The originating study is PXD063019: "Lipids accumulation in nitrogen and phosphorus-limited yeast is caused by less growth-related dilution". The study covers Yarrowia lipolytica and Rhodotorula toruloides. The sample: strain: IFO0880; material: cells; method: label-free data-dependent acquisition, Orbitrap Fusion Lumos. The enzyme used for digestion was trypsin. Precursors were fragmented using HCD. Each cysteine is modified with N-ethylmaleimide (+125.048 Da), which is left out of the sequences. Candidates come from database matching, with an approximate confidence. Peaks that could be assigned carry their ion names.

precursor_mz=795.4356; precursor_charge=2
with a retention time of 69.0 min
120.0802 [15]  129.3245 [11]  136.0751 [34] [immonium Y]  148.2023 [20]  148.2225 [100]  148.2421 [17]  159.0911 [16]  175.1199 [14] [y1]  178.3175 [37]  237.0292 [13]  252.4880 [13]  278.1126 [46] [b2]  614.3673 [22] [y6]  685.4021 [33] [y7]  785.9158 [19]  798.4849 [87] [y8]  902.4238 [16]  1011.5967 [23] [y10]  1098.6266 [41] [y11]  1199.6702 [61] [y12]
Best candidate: YNITSNVIAPLAASR
Estimated probability: 0.99
Next best: none
PTMs: none
Explained intensity: 57%
Bond coverage: 8 of 14
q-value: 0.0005
Protein match: Peroxisomal hydratase-dehydrogenase-epimerase (MFE2, Q9P4D9)
Protein's organism: Yarrowia lipolytica
Neutral mass: 1588.857 Da
Residues whose order the peaks leave open: Y1-N2, N6-V7, P10-S14